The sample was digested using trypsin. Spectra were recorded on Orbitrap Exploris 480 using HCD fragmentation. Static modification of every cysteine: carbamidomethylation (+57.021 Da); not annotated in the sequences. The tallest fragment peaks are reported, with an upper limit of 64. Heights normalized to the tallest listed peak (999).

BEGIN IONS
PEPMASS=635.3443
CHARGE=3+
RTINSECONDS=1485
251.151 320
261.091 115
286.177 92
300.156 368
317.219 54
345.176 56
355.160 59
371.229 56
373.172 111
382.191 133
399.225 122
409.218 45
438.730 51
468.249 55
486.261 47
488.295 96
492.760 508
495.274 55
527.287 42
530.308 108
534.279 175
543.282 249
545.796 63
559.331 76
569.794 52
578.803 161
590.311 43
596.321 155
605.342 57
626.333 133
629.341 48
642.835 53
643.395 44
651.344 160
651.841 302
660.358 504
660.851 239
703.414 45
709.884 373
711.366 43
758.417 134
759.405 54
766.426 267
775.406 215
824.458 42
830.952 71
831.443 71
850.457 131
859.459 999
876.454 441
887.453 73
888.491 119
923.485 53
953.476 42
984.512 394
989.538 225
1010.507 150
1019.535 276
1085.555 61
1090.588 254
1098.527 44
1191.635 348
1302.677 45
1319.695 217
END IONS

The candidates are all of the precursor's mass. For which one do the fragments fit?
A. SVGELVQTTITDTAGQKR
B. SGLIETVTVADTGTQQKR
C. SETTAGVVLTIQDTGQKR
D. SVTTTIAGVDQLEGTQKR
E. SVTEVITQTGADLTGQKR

The peptide is SVGELVQTTITDTAGQKR (A).

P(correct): 90%
What each peak is:
| m/z | ion |
|---|---|
| 488.295 | y(4) |
| 559.331 | y(5) |
| 775.406 | y(7) |
| 876.454 | y(8) |
| 438.730 | y(8) 2+ |
| 989.538 | y(9) |
| 495.274 | y(9) 2+ |
| 1090.588 | y(10) |
| 545.796 | y(10) 2+ |
| 1191.635 | y(11) |
| 596.321 | y(11) 2+ |
| 1319.695 | y(12) |
| 709.884 | y(13) 2+ |
| 766.426 | y(14) 2+ |
| 830.952 | y(15) 2+ |
| 859.459 | y(16) 2+ |
| 373.172 | b(4) |
| 486.261 | b(5) |
| 1302.677 | y(12)-NH3 |
| 651.344 | y(12)-H2O 2+ |
| 651.841 | y(12)-NH3 2+ |
| 850.457 | y(16)-H2O 2+ |
| 355.160 | b(4)-H2O |
| 468.249 | b(5)-H2O |
| 345.176 | a(4) |
| 629.341 | precursor-H2O 3+ |
| 300.156 | int(GEL) |
| 399.225 | int(VGEL) |